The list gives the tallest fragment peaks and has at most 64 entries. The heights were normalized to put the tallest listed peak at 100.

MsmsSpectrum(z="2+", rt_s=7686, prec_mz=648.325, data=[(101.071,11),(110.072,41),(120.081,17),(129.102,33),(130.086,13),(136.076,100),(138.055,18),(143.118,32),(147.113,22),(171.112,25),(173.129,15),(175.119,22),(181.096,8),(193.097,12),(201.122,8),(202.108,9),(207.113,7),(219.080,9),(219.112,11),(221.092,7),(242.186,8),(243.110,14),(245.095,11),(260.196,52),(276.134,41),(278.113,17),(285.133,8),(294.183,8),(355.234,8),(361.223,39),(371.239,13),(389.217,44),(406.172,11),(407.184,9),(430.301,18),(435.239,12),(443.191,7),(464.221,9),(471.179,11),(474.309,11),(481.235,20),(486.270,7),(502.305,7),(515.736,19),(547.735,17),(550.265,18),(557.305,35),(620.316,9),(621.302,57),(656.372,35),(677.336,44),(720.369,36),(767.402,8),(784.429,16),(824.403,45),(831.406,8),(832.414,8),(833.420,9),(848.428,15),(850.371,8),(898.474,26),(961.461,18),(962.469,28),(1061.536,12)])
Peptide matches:
- VAYNQVADIM[Oxidation]R (99%)
Modified residues: oxidation on M10; Chemical formula: C55H90N16O18S; Calculated mass: 1294.6340 Da; Matched intensity: 42%; Bonds covered: 8 of 10; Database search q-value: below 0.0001; Neutral mass: 1294.635 Da
Assigned peaks:
101.071,immonium Q
136.076,immonium Y
143.118,a2
171.112,b2
175.119,y1
371.239,y3-CH4SO
406.172,internal YNQ
435.239,y3
486.270,y4-CH4SO
550.265,y4
557.305,y5-CH4SO
621.302,y5
656.372,y6-CH4SO
720.369,y6
784.429,y7-CH4SO
831.406,y7-NH3
832.414,y7-NH3+i
833.420,y7-NH3+2i
848.428,y7
898.474,y8-CH4SO
962.469,y8
1061.536,y9-CH4SO
Likely also present: M[Oxidation]WHFGPGQYR [z=2] - b3 471.179, y5 620.316, y6 677.336, y7 824.403, y8 961.461

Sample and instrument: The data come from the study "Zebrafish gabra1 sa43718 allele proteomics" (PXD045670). Taxonomy: Danio rerio. The sample: material: whole brain homogenate. The proteins had been digested by trypsin. Run on Q Exactive.